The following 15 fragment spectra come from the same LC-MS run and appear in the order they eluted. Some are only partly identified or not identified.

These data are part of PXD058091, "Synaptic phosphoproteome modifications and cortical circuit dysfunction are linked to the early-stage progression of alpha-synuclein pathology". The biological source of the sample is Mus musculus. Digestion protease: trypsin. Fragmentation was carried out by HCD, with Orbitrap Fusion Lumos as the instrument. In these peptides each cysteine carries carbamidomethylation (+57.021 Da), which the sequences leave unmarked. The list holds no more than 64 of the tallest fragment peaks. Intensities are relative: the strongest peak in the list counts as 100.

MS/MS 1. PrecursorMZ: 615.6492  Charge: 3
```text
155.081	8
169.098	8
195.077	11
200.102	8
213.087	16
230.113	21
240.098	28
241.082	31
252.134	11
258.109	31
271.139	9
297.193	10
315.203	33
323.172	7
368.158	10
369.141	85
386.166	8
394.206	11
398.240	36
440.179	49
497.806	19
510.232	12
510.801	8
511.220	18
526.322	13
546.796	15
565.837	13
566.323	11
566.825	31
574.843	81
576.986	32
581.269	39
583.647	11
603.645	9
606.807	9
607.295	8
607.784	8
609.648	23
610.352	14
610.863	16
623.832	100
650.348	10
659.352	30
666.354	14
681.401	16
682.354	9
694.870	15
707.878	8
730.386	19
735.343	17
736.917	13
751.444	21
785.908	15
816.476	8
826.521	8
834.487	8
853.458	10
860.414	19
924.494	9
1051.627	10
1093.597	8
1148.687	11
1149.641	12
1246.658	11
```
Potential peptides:
- QEQAAAPGPAATKKT[+79.9663]PAK (prob. 95%)
Modified residues: phosphorylation on T15 | Calculated monoisotopic mass: 1843.9193 Da | Explained intensity: 74% | Observed mass: 1843.926 Da | Residues whose order the peaks leave open: Q1-E2, P7-G8, P9-A10, T12-T15, P16-K18
What each peak is: {"y12++": 623.832, "b3-NH3": 369.141, "y12-H3PO4++": 574.843, "b4-NH3": 440.179, "b6-H2O": 581.269, "y4-H3PO4": 398.240, "y3": 315.203, "b2": 258.109, "b2-NH3": 241.082, "y13++": 659.352, "b2-H2O": 240.098, "precursor-H2O+++": 609.648, "a2": 230.113, "y15++": 730.386, "y10-H3PO4++": 497.806, "b5-NH3": 511.220, "b8-H2O": 735.343, "y15-H3PO4++": 681.401, "y16-NH3++": 785.908, "y10++": 546.796, "y14++": 694.870, "b14-H2O++": 666.354, "y11-H3PO4++": 526.322, "b5-H2O": 510.232, "internal-PGP": 252.134, "y12-H3PO4": 1148.687, "y12": 1246.658, "b3-H2O": 368.158, "y13-H2O++": 650.348, "y11-H3PO4": 1051.627, "y3-H2O": 297.193, "y7": 853.458, "y8": 924.494, "internal-QAA": 271.139, "b3": 386.166, "internal-AP": 169.098, "y8-H3PO4": 826.521, "internal-PG": 155.081, "internal-QA": 200.102, "internal-APGP": 323.172}

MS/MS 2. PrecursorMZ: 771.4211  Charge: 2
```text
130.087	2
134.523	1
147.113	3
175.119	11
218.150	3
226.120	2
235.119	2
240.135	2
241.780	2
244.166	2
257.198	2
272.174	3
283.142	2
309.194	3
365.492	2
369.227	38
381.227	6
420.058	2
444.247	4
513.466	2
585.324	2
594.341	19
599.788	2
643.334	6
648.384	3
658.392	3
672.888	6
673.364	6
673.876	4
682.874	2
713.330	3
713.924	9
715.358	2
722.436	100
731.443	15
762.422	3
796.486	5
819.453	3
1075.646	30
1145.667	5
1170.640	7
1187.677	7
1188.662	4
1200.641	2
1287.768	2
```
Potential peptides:
- KKPNATRPVT[+79.9663]PPR (prob. 99%)
Modified residues: phosphorylation on T10 | Calculated monoisotopic mass: 1540.8239 Da | Explained intensity: 67% | Observed mass: 1540.828 Da | Residues whose order the peaks leave open: P3-R7, P8-T10
What each peak is: {"precursor-H3PO4++": 722.436, "y3": 369.227, "b10-H3PO4": 1075.646, "y11-H3PO4++": 594.341, "y1": 175.119, "y11-H3PO4": 1187.677, "y11++": 643.334, "b7": 796.486, "y12-H3PO4++": 658.392, "precursor-H2O++": 762.422, "y6-H3PO4": 648.384, "y2": 272.174, "b2": 257.198, "internal-PNA": 283.142}

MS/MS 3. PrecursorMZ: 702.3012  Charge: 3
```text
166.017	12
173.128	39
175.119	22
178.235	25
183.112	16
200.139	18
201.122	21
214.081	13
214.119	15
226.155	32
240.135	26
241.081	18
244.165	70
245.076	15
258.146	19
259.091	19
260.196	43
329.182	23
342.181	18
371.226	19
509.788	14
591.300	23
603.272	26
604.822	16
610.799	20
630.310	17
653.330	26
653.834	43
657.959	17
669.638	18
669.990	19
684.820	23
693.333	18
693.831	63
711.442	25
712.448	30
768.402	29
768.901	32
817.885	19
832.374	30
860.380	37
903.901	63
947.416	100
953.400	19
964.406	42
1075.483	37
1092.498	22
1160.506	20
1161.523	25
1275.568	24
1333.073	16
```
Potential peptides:
- LSSGS[+79.9663]EEDKKEEDSDEIK (prob. 85%)
- LSS[+79.9663]GSEEDKKEEDSDEIK (prob. 5%)
These differ only in where the modification sits.
Modified residues: phosphorylation on S5 | Calculated monoisotopic mass: 2103.8733 Da | Explained intensity: 36% | Observed mass: 2103.882 Da | Residues whose order the peaks leave open: L1-S2, S3-D8, E11-D13, S14-E16, I17-K18
What each peak is for the leading candidate: {"y17-H3PO4++": 947.416, "y16-H3PO4++": 903.901, "y2": 260.196, "y8": 964.406, "a2": 173.128, "y9-NH3": 1075.483, "y15-H3PO4++": 860.380, "y5": 591.300, "y9": 1092.498, "b2": 201.122, "y10++": 610.799, "y3-H2O": 371.226, "precursor-H3PO4+++": 669.638, "b2-H2O": 183.112}

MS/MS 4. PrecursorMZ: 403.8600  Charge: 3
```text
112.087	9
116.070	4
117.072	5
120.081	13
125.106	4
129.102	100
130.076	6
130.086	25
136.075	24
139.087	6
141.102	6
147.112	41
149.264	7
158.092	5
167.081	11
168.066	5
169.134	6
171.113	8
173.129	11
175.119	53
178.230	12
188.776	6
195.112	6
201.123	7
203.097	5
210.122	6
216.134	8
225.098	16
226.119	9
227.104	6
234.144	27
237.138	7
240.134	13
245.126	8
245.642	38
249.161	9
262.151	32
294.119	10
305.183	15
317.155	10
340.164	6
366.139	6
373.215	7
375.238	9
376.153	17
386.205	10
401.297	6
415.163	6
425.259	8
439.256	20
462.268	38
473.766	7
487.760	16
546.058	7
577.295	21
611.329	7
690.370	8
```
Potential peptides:
- KSHS[+79.9663]LDSLSR (prob. 80%)
- KS[+79.9663]HSLDSLSR (prob. 20%)
These differ only in where the modification sits.
Observed mass: 1208.558 Da
What each peak is for the leading candidate: {"y1": 175.119, "y4": 462.268, "y2": 262.151, "y5": 577.295, "y3": 375.238, "imm. R-NH3": 112.087, "y6": 690.370, "y2-NH3": 245.126, "b2": 216.134, "b6-NH3++": 366.139, "y1-NH3": 158.092}

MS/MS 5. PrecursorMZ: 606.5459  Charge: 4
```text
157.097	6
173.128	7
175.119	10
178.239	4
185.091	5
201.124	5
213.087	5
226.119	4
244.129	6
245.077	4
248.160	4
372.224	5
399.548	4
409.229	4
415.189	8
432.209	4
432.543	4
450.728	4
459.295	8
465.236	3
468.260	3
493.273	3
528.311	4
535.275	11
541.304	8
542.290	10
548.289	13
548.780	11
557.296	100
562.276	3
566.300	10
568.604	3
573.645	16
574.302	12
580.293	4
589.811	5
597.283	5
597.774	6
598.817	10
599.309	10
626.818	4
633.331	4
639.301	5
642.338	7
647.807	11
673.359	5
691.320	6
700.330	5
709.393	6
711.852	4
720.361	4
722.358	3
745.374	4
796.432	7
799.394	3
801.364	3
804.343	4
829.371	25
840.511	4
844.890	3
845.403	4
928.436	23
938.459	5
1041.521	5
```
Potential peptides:
- [-17.0265]-QEKIEVMSLGRCQDNTTTTTK (prob. 60%)
- something unlisted (prob. 40%)
Observed mass: 2422.154 Da
What each peak is: {"b8": 928.436, "b3++": 185.091, "a2": 213.087, "b9": 1041.521, "y8-H2O++": 432.209, "y2": 248.160, "b4-NH3": 465.236}

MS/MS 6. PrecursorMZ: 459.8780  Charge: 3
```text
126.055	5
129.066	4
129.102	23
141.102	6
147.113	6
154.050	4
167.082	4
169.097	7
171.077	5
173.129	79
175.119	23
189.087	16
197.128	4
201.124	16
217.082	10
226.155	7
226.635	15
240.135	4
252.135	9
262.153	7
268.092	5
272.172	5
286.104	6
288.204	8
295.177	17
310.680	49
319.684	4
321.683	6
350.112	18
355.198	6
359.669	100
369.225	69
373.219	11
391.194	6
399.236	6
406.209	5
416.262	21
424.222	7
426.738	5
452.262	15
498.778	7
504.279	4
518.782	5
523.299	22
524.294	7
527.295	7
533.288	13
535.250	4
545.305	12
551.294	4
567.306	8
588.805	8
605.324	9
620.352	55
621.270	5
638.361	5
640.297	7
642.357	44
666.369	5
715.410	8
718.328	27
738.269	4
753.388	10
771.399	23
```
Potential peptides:
- SS[+79.9663]EAAHGATLPTR (prob. 65%)
- S[+79.9663]SEAAHGATLPTR (prob. 25%)
These differ only in where the modification sits.
Observed mass: 1376.612 Da
What each peak is for the leading candidate: {"y1": 175.119, "y3": 373.219, "y7": 715.410, "b3-H3PO4": 286.104, "y8++": 426.738}

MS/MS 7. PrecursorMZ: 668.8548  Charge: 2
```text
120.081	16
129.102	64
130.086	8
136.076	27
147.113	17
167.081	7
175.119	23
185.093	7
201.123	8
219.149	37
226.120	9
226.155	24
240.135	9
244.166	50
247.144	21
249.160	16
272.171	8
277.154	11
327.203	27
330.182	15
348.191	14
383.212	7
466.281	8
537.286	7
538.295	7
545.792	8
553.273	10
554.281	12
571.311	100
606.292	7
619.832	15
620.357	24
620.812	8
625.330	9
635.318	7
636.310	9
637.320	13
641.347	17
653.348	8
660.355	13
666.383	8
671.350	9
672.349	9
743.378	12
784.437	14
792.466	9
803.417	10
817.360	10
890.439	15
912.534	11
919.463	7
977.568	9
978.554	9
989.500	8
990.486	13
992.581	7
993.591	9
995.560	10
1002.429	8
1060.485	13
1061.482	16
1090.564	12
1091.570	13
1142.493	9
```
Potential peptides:
- VFTVSHIKT[+79.9663]PK (prob. 99%)
Modified residues: phosphorylation on T9 | Calculated monoisotopic mass: 1335.6952 Da | Explained intensity: 45% | Observed mass: 1335.695 Da | Residues whose order the peaks leave open: V1-F2
What each peak is: {"y1-H2O": 129.102, "y2": 244.166, "a2": 219.149, "y3-H3PO4": 327.203, "y2-H2O": 226.155, "b2": 247.144, "y1": 147.113, "imm. F": 120.081, "y7": 890.439, "b3-H2O": 330.182, "b3": 348.191, "b7": 784.437, "y9 isotope": 1091.570, "y9": 1090.564, "b8": 912.534, "b9-H3PO4": 995.560, "y4": 553.273, "y6": 803.417, "y7-H3PO4": 792.466, "b6": 671.350, "b6-H2O": 653.348, "y1-NH3": 130.086, "y9++": 545.792, "y9-H3PO4": 992.581}

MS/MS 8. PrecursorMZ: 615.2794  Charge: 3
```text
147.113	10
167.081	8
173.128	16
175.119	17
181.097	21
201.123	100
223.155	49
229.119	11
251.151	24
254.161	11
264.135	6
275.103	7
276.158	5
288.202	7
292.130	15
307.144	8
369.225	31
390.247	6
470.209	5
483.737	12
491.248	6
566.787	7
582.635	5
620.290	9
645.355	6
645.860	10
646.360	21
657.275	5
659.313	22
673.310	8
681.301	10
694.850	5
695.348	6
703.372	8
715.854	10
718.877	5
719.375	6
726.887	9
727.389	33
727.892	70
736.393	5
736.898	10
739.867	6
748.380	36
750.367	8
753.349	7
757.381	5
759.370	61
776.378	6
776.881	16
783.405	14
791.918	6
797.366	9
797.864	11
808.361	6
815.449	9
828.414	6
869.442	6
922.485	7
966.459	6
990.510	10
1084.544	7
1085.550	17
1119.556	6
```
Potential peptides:
- DISIS[+79.9663]EEEIKESQEK (prob. 98%)
Modified residues: phosphorylation on S5 | Calculated monoisotopic mass: 1842.8136 Da | Explained intensity: 32% | Observed mass: 1842.816 Da | Residues whose order the peaks leave open: D1-I2, S3-E6, E8-I9, S12-Q13
What each peak is: {"a2": 201.123, "y13-H3PO4++": 759.370, "y6": 748.380, "y11-H3PO4++": 659.313, "b2": 229.119, "y12-H3PO4++": 715.854, "y1": 147.113, "y8": 990.510, "y5": 620.290, "y9": 1119.556, "y4": 491.248, "y13++": 808.361, "y2": 276.158}

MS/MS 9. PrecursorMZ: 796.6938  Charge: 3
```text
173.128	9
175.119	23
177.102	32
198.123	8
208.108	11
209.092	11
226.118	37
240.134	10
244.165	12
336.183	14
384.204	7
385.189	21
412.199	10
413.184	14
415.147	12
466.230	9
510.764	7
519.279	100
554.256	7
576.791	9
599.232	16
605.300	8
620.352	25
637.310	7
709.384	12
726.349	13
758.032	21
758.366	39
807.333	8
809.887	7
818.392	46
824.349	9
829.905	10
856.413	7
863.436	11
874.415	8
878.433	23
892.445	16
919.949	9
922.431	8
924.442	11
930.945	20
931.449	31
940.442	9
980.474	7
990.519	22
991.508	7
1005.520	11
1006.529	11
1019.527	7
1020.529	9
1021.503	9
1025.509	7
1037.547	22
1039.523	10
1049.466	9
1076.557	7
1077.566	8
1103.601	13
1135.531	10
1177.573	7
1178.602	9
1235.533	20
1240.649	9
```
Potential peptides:
- QPGFPQPSPSDDPSLS[+79.9663]PRQDR (prob. 75%)
- QPGFPQPSPSDDPS[+79.9663]LSPRQDR (prob. 15%)
These differ only in where the modification sits.
Observed mass: 2387.060 Da
What each peak is for the leading candidate: {"y9-H3PO4++": 519.279, "y15-H3PO4++": 818.392, "b2": 226.118, "y17-H3PO4++ isotope": 931.449, "y1": 175.119, "y9-H3PO4": 1037.547, "b12-H2O": 1235.533, "y17-H3PO4++": 930.945, "internal-PSPSDD": 599.232, "b4-NH3": 413.184, "y5++": 336.183, "y13-H3PO4++": 726.349, "internal-PSDD": 415.147, "b2-NH3": 209.092, "b2-H2O": 208.108, "y9": 1135.531, "b4-H2O": 412.199, "y10-H3PO4++": 576.791, "a2": 198.123, "b6-H2O": 637.310}

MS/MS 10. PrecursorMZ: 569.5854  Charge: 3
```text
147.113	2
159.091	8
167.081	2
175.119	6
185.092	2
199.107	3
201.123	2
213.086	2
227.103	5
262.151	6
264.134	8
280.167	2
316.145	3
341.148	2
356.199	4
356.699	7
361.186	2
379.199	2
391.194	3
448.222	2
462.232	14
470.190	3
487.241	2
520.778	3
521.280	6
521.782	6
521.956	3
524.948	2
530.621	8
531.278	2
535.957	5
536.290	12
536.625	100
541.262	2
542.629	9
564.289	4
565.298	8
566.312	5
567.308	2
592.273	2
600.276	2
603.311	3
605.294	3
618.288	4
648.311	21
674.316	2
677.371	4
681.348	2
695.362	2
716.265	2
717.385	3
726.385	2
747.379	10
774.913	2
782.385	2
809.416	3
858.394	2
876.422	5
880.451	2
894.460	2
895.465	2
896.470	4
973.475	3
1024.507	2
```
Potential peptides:
- STS[+79.9663]PPPSPEVWAESR (prob. 55%)
- STSPPPS[+79.9663]PEVWAESR (prob. 20%)
- S[+79.9663]TSPPPSPEVWAESR (prob. 15%)
- ST[+79.9663]SPPPSPEVWAESR (prob. 10%)
These differ only in where the modification sits.
Observed mass: 1705.734 Da
What each peak is for the leading candidate: {"y5": 648.311, "y4": 462.232, "y6": 747.379, "imm. W": 159.091, "y1": 175.119, "y2": 262.151, "y7": 876.422, "y5-NH3++": 316.145, "internal-PPPSPE": 605.294, "y8": 973.475, "y3": 391.194, "b7-H2O": 716.265, "y8++": 487.241, "internal-PPPS": 379.199}

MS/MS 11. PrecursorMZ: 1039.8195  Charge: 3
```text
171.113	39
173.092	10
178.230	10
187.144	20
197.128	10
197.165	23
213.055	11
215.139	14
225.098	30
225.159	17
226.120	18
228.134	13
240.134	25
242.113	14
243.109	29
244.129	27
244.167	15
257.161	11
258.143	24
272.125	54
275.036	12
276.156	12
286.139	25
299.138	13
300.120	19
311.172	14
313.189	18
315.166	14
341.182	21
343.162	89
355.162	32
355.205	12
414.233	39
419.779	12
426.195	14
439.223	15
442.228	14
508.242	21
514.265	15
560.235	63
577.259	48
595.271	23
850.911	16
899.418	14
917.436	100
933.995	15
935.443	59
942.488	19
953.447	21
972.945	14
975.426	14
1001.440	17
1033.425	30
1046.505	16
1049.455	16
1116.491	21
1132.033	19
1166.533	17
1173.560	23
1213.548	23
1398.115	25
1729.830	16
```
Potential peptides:
- AVDGVTLTGINQTGDQSGQNKPGSVSS[+79.9663]YEK (prob. 70%)
- AVDGVTLTGINQTGDQSGQNKPGSVS[+79.9663]SYEK (prob. 20%)
- something unlisted (prob. 10%)
These differ only in where the modification sits.
Observed mass: 3116.437 Da
What each peak is for the leading candidate: {"b4": 343.162, "y9-H3PO4": 935.443, "internal-VDG": 272.125, "a5": 414.233, "b2": 171.113, "y9": 1033.425, "internal-GSV": 244.129, "b3": 286.139, "a3": 258.143, "y5-H3PO4": 595.271, "internal-PGSV": 341.182, "y4-H3PO4": 508.242, "y22-H3PO4++": 1132.033, "internal-GSV-H2O": 226.120, "y3": 439.223, "b5": 442.228, "internal-PGS": 242.113, "a4": 315.166, "y2": 276.156}

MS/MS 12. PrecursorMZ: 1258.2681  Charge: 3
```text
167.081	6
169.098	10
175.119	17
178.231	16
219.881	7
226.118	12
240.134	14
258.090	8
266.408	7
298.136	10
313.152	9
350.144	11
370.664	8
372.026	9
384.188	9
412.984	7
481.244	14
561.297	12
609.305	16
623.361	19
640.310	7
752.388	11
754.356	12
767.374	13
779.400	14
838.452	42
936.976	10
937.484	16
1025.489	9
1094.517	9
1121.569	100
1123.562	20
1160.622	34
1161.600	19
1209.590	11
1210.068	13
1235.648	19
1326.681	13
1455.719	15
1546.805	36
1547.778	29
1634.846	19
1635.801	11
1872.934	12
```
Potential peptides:
- GS[+79.9663]PGSIQGTPCPGTQLGPQPAASPSQLPADQSPHTLR (prob. 50%)
- GSPGS[+79.9663]IQGTPCPGTQLGPQPAASPSQLPADQSPHTLR (prob. 20%)
- GSPGSIQGT[+79.9663]PCPGTQLGPQPAASPSQLPADQSPHTLR (prob. 15%)
- something unlisted (prob. 15%)
These differ only in where the modification sits.
Observed mass: 3771.782 Da
What each peak is for the leading candidate: {"y10": 1121.569, "y7": 838.452, "y14": 1546.805, "y5": 623.361, "y1": 175.119, "b7-H3PO4": 609.305, "y18++ isotope": 937.484, "b6-H3PO4": 481.244, "internal-PAA": 240.134, "b9-H3PO4": 767.374, "internal-PQ": 226.118, "y18": 1872.934, "y10++": 561.297, "internal-PA": 169.098, "y18++": 936.976, "internal-PSQ": 313.152, "internal-QGTP": 384.188, "internal-PC": 258.090}

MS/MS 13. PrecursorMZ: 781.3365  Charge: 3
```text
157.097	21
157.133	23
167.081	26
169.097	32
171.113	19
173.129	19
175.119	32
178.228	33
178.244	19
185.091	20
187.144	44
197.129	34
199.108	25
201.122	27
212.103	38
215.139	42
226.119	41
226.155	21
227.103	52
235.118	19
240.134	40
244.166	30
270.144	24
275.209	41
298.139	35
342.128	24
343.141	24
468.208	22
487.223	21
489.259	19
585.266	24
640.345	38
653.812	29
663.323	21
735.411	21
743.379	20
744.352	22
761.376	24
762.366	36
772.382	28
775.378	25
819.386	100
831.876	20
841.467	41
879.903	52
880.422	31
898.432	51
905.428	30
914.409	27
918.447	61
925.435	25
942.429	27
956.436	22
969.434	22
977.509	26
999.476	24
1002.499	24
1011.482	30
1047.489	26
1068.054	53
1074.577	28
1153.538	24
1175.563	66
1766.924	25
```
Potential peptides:
- DSLTS[+79.9663]PEDELGAEVGDEAGDKK (prob. 75%)
- DS[+79.9663]LTSPEDELGAEVGDEAGDKK (prob. 10%)
- something unlisted (prob. 15%)
These differ only in where the modification sits.
Observed mass: 2340.988 Da
What each peak is for the leading candidate: {"y8": 819.386, "y12": 1175.563, "y9": 918.447, "y17++": 879.903, "y2": 275.209, "y7": 762.366, "b3-H2O": 298.139, "y18-H3PO4++": 914.409, "y10": 1047.489, "internal-PED": 342.128, "y7-H2O": 744.352}

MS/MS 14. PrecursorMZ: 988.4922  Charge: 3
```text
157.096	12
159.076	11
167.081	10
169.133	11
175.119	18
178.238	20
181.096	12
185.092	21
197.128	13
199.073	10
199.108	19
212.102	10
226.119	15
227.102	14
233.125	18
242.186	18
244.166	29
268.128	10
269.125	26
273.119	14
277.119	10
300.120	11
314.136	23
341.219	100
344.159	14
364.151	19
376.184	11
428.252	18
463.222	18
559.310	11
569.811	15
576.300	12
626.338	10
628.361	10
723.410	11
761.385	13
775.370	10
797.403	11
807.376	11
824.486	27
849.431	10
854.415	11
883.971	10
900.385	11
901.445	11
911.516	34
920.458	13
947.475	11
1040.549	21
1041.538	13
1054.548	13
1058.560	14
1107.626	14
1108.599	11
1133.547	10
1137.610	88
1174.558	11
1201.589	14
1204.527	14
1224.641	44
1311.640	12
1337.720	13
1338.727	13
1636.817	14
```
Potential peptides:
- ASGQS[+79.9663]FEVILKSPSDLSPESPVLSSPPK (prob. 50%)
- ASGQSFEVILKS[+79.9663]PSDLSPESPVLSSPPK (prob. 45%)
These differ only in where the modification sits.
Observed mass: 2962.455 Da
What each peak is for the leading candidate: {"y3": 341.219, "y11": 1137.610, "y12": 1224.641, "y9": 911.516, "y2": 244.166, "y8": 824.486, "internal-SPE": 314.136, "y10": 1040.549, "internal-SP": 185.092, "internal-PE-CO": 199.108, "internal-LK": 242.186, "y4": 428.252, "internal-SGQ": 273.119, "y16": 1636.817, "b4": 344.159, "internal-PE": 227.102, "y13 isotope": 1338.727, "internal-PV": 197.128, "y13": 1337.720, "y15-H2O++": 761.385, "internal-SP-CO": 157.096, "b2": 159.076, "internal-PSD": 300.120, "internal-FEV": 376.184, "internal-PV-CO": 169.133, "b9-H3PO4": 901.445, "internal-SP-H2O": 167.081, "internal-FE": 277.119, "y6": 628.361}

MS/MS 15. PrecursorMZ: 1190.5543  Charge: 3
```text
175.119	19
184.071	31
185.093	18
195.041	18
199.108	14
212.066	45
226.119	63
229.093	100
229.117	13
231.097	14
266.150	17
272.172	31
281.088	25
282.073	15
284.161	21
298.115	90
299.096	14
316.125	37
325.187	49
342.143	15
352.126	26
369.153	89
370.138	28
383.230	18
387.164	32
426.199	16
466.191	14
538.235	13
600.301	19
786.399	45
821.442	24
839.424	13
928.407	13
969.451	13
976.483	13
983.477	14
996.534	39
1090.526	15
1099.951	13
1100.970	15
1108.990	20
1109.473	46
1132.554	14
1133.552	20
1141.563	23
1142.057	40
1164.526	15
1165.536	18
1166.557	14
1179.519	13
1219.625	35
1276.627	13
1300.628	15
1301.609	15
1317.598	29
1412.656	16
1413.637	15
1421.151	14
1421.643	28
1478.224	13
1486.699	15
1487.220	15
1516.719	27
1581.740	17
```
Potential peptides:
- NNSAIDSGINLTTDTSKSATSSSPGS[+79.9663]PIHSLETSL (prob. 85%)
- something unlisted (prob. 15%)
Modified residues: phosphorylation on S26 | Calculated monoisotopic mass: 3568.6418 Da | Explained intensity: 44% | Observed mass: 3568.641 Da | Residues whose order the peaks leave open: I5-D6, S7-T13, D14-S16, K17-S23, P24-S26, P27-I28, H29-L35
What each peak is: {"b2": 229.093, "b3-H2O": 298.115, "b4-H2O": 369.153, "y7": 786.399, "b2-NH3": 212.066, "y9": 996.534, "b3": 316.125, "y12-H3PO4": 1219.625, "b4": 387.164, "y12": 1317.598, "b4-NH3": 370.138, "internal-SP": 185.093, "b13": 1301.609, "y30-H3PO4++": 1486.699, "y26-H3PO4++": 1300.628, "internal-ET": 231.097, "y19++": 983.477, "b24-H2O++": 1166.557, "b3-NH3": 299.096, "internal-ID": 229.117, "y29++": 1478.224}